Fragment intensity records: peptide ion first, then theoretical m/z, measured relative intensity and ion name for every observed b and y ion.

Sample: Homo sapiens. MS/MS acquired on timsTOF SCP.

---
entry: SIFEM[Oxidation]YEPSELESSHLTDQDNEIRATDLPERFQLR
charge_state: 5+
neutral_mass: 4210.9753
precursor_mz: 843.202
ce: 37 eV
mzs: [348.1918, 473.2669, 477.2344, 529.8089, 563.3300, 624.2698, 787.3331, 916.3757]
intensities: [7, 54, 24, 100, 47, 40, 16, 18]
label: ["b3", "y7 2+", "b4", "y8 2+", "y4", "b5", "b6", "b7"]

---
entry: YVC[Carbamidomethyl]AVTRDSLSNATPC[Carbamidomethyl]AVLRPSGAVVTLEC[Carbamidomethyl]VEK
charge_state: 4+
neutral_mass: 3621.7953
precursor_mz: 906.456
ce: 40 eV
mzs: [263.1390, 276.1554, 375.2238, 423.1697, 494.2068, 526.7451, 535.2545, 583.2872, 626.8032, 664.2971, 719.3432, 769.8670, 777.3811, 829.4507, 850.4240, 878.9849, 983.4615, 1043.0452, 1252.5990]
intensities: [37, 85, 34, 60, 26, 32, 100, 33, 76, 45, 54, 83, 52, 94, 23, 40, 67, 52, 41]
label: ["b2", "y2", "y3", "b3", "b4", "b9 2+", "y4", "b10 2+", "b11 2+", "y5", "b13 2+", "b14 2+", "y6", "y15 2+", "b7", "y16 2+", "b18 2+", "y19 2+", "b11"]

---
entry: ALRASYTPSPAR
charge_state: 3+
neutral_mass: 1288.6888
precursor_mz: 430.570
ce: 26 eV
mzs: [250.1530, 264.1505, 314.6743, 341.2296, 343.2088, 396.2060, 430.2408, 499.2987, 527.2936, 662.3621, 763.4097]
intensities: [39, 30, 100, 58, 48, 25, 77, 56, 52, 50, 45]
label: ["b5 2+", "y5 2+", "y6 2+", "b3", "y3", "y7 2+", "y4", "b5", "y5", "b6", "b7"]

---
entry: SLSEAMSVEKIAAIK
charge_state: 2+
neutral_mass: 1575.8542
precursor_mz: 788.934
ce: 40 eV
mzs: [331.2340, 417.1980, 488.2351, 515.3552, 619.2756, 772.4927, 1160.6708]
intensities: [72, 82, 58, 100, 87, 57, 48]
label: ["y3", "b4", "b5", "y5", "b6", "y7", "y11"]

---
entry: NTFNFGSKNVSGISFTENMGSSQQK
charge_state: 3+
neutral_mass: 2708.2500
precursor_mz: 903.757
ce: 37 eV
mzs: [216.0979, 275.1714, 363.1663, 403.2299, 477.2092, 490.2620, 505.7382, 555.2482, 555.2723, 577.2940, 624.2776, 627.2991, 628.7824, 634.3155, 672.2985, 683.8411, 727.3571, 757.3512, 765.3560, 851.4152, 879.3989, 896.4261, 1008.4415, 1010.4690, 1043.4971, 1109.4891, 1109.5375, 1110.5049, 1117.0314, 1253.5909, 1343.5896, 1456.6737]
intensities: [56, 42, 51, 35, 43, 53, 45, 100, 68, 43, 46, 59, 39, 63, 57, 20, 49, 54, 28, 64, 22, 40, 38, 30, 26, 39, 28, 8, 13, 34, 30, 29]
label: ["b2", "y2", "b3", "y3", "b4", "y4", "b9 2+", "y10 2+", "b10 2+", "y5", "b5", "b12 2+", "y11 2+", "y6", "y12 2+", "b13 2+", "b14 2+", "y14 2+", "y7", "b16 2+", "y8", "b8", "y9", "b9", "y20 2+", "y10", "b10", "b21 2+", "y21 2+", "b12", "y12", "y13"]

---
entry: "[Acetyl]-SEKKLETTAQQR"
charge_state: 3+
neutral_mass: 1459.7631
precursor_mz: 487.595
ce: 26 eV
mzs: [303.1775, 314.6869, 429.7320, 431.2361, 480.2558, 502.2732, 515.2824, 601.8462, 603.3209, 666.3675, 704.3686, 757.4091, 833.4112, 959.5044]
intensities: [55, 50, 100, 52, 44, 66, 10, 73, 58, 62, 71, 32, 35, 38]
label: ["y2", "b5 2+", "b7 2+", "y3", "b8 2+", "y4", "b4", "y10 2+", "y5", "y11 2+", "y6", "b6", "y7", "b8"]

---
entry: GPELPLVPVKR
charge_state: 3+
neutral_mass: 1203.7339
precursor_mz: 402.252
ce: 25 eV
mzs: [284.1241, 303.2139, 397.2082, 402.2823, 494.2609, 499.3351, 598.4035, 808.5403]
intensities: [50, 46, 75, 18, 51, 100, 20, 24]
label: ["b3", "y2", "b4", "y3", "b5", "y4", "y5", "y7"]